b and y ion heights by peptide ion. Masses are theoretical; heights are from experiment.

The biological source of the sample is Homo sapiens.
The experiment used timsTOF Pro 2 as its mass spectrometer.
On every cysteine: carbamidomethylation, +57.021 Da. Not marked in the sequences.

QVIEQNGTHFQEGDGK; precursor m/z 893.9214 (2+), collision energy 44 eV
[376.18,1.00] <y4>
[470.26,0.64] <b4>
[633.28,0.72] <y6>
[712.36,0.66] <b6>
[780.35,0.89] <y7>
[870.43,0.88] <b8>
[1007.49,0.53] <b9>
[1075.48,0.37] <y10>
[1154.56,0.59] <b10>
[1189.52,0.30] <y11>
[1317.58,0.61] <y12>
[1411.66,0.27] <b12>
[1559.71,0.43] <y14>

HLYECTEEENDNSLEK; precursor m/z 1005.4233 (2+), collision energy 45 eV
[251.15,0.66] <b2>
[389.24,0.85] <y3>
[476.27,0.70] <y4>
[543.26,0.91] <b4>
[590.31,0.78] <y5>
[703.29,0.35] <b5>
[705.34,0.74] <y6>
[804.33,0.62] <b6>
[933.38,0.36] <b7>
[1062.42,1.00] <b8>
[1077.47,0.37] <y9>
[1191.46,0.36] <b9>
[1206.51,0.41] <y10>

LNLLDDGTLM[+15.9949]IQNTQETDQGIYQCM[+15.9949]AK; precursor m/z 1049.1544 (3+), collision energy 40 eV
[228.13,0.63] <b2>
[341.22,0.55] <b3>
[929.42,0.60] <y7>
[1203.04,0.94] <y20(2+)>
[1231.55,1.00] <y21(2+)>
[1289.07,0.80] <y22(2+)>
[1403.12,0.61] <y24(2+)>
[1459.62,0.80] <y12>
[1459.66,0.96] <y25(2+)>

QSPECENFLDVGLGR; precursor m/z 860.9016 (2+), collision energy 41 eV
[345.22,0.98] <y3>
[402.25,0.27] <y4>
[442.19,0.96] <b4>
[501.31,0.71] <y5>
[602.22,0.47] <b5>
[616.34,0.98] <y6>
[729.43,0.80] <y7>
[731.27,0.72] <b6>
[845.31,0.59] <b7>
[876.49,0.64] <y8>
[990.54,1.00] <y9>
[1119.58,0.16] <y10>
[1279.61,0.45] <y11>
[1505.71,0.45] <y13>

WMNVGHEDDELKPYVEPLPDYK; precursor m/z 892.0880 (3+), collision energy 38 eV
[522.26,0.70] <y4>
[727.82,0.38] <b12(2+)>
[732.39,0.95] <y6>
[907.41,1.00] <b15(2+)>
[960.50,0.71] <y8>
[1213.46,0.59] <b10>

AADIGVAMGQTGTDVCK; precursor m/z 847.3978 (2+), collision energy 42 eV
[258.11,0.65] <b3>
[406.21,0.98] <y3>
[428.21,1.00] <b5>
[521.24,0.89] <y4>
[527.28,0.66] <b6>
[598.32,0.80] <b7>
[622.29,0.35] <y5>
[679.31,0.39] <y6>
[729.36,0.27] <b8>
[780.36,0.90] <y7>
[908.41,0.73] <y8>
[965.44,0.96] <y9>
[1096.48,0.31] <y10>
[1167.51,0.25] <y11>
[1266.58,0.37] <y12>
[1323.60,0.63] <y13>

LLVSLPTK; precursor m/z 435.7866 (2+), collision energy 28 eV
[345.21,0.64] <y3>
[458.30,0.72] <y4>
[545.33,1.00] <y5>
[644.40,0.91] <y6>
[757.48,0.50] <y7>

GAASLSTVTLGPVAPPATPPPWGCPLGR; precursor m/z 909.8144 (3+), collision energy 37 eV
[400.22,0.45] <b5>
[442.28,0.38] <y4>
[520.26,0.66] <y9(2+)>
[568.79,0.38] <y10(2+)>
[588.30,0.30] <b7>
[602.31,0.09] <y5>
[619.31,0.22] <y11(2+)>
[659.33,0.21] <y6>
[687.37,0.43] <b8>
[751.88,1.00] <y14(2+)>
[787.40,0.28] <y15(2+)>
[788.41,0.78] <b9>
[885.46,0.26] <y17(2+)>
[901.50,0.27] <b10>
[913.97,0.35] <y18(2+)>
[942.46,0.23] <y8>
[958.52,0.15] <b11>
[970.51,0.22] <y19(2+)>
[1021.04,0.31] <y20(2+)>
[1039.51,0.26] <y9>
[1136.57,0.07] <y10>
[1154.64,0.27] <b13>
[1221.15,0.42] <y24(2+)>
[1225.68,0.29] <b14>
[1237.61,0.28] <y11>
[1308.65,0.23] <y12>
[1405.70,0.15] <y13>
[1502.76,0.49] <y14>

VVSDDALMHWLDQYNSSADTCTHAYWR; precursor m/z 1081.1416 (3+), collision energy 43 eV
[361.20,0.49] <y2>
[524.26,0.68] <y3>
[547.75,0.11] <y8(2+)>
[691.82,0.67] <b12(2+)>
[700.35,0.46] <b7>
[833.41,0.27] <y6>
[837.39,1.00] <b14(2+)>
[930.39,0.31] <y15(2+)>
[968.45,0.49] <b9>
[993.44,0.40] <y7>
[1074.47,0.46] <b19(2+)>
[1267.61,0.28] <b11>
[1324.06,0.81] <b23(2+)>
[1522.14,0.49] <y25(2+)>